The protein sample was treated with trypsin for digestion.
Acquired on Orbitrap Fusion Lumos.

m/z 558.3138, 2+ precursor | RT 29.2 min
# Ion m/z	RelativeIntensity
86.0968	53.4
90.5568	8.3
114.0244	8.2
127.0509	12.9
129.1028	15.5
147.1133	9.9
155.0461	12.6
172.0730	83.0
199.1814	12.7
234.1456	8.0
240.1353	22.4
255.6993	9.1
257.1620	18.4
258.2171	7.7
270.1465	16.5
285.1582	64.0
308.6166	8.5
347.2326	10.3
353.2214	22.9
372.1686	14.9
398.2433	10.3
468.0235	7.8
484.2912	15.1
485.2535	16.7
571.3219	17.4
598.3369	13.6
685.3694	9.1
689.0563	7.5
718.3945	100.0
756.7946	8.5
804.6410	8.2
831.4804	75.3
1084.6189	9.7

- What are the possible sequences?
  GNIIFSHLSK (very strong, 99%)

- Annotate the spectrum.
  y1 = 147.1133, y2 = 234.1456, y3 = 347.2326, y4 = 484.2912, y5 = 571.3219, y6 = 718.3945, y7 = 831.4804, b2 = 172.0730, b3 = 285.1582, b4 = 398.2433, y1-H2O = 129.1028, b2-NH3 = 155.0461, a3 = 257.1620, int(FSH) = 372.1686, int(IFSH) = 485.2535, imm L/I = 86.0968